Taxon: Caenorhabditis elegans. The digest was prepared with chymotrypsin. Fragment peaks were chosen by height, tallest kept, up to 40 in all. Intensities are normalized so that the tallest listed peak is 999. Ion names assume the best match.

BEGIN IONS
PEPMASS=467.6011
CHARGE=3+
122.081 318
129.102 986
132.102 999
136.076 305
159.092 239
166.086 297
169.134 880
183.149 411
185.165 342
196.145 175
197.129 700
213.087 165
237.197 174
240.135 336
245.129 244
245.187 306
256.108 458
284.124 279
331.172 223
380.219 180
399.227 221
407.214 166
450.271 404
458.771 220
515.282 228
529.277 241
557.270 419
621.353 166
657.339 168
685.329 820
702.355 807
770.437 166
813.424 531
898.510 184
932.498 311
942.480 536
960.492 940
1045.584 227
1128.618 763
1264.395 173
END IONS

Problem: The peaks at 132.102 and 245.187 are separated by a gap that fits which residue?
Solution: With a residue mass of 113.084, leucine or isoleucine (L/I) matches the gap of 113.085.

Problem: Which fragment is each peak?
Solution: 132.10 (y1 +L), 245.19 (y2 +L), 331.17 (b3 +RSS), 557.27 (b5 +PE), 685.33 (b6 +Q), 813.42 (b7 +K), 407.21 (b7 2+), 960.49 (b8 +F), 529.28 (b9 2+ +P), 942.48 (b8-H2O), 932.50 (a8)

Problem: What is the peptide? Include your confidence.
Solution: RSSPEQKFPVLL
Confidence in the match: 99%

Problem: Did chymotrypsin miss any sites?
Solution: The count is 1, after L11.